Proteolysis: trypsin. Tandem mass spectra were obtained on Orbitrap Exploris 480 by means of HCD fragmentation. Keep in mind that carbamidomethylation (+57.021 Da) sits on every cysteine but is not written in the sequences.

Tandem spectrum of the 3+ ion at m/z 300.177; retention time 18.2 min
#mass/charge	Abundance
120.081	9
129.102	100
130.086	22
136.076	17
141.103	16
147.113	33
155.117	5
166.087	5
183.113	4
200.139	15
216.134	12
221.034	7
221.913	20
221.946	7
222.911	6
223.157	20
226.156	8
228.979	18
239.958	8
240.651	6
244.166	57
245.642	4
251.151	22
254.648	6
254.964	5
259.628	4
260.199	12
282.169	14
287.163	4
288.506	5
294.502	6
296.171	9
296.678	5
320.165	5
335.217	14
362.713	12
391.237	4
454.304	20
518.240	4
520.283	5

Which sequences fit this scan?
  HLKEMIK, probability 99%

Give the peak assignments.
147.113 is y1, 260.199 is y2, 391.237 is y3, 520.283 is y4, 251.151 is b2, 254.648 is b4++, 320.165 is b5++, 129.102 is y1-H2O, 130.086 is y1-NH3, 245.642 is b4-H2O++, 223.157 is a2, 294.502 is prec-NH3+++

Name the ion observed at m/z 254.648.
m/z 254.648 is b4++: the first 4 residues (HLKE), charge 2+.

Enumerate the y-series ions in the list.
y1, y2, y3 and y4.

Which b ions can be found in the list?
b2, b4 and b5.

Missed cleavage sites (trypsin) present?
1: after K3.